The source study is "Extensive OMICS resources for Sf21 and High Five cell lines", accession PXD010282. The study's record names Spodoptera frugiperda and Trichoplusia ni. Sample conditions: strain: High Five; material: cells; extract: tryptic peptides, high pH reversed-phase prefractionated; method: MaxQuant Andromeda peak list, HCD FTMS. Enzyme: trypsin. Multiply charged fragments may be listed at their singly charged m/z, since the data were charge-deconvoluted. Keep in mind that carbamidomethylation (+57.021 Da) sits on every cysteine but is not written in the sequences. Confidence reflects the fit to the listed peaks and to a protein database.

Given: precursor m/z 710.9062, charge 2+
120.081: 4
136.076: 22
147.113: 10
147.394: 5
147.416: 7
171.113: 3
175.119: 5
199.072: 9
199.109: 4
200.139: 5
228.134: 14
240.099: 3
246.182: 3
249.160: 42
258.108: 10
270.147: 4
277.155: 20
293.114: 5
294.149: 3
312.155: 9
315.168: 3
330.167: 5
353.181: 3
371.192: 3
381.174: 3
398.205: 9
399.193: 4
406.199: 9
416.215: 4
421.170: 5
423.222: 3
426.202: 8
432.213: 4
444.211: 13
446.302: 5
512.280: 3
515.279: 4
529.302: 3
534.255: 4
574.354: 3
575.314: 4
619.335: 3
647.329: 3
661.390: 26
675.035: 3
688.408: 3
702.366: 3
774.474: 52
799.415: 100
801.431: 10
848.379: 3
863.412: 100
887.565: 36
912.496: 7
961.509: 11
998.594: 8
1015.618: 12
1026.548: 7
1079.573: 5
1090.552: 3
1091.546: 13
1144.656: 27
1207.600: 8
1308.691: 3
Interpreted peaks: y1 (147.113); y2 (246.182); y4 (446.302); y5 (574.354); y6 (661.390); y7 (774.474); y8 (887.565); y9 (1015.618); y10 (1144.656); b2 (277.155); b3 (406.199); b4 (534.255); b5 (647.329); y9-NH3 (998.594); a2 (249.160); internal-EQI-H2O (353.181); internal-EQI (371.192); internal-LSQS (416.215); internal-YEQ (421.170); immonium Y (136.076)
Candidate sequences: {"LYEQILSQSIVK": 0.99}
Molecular formula: C65H109N15O20 | Monoisotopic mass: 1419.7973 Da | Error: +0.4 ppm | Matched intensity: 41% | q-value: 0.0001 | From protein: U2 snRNP-associated SURP motif-containing protein isoform X1 (LOC113501834, A0A7E5WES7) | Protein positions: 304-315 | Species: Trichoplusia ni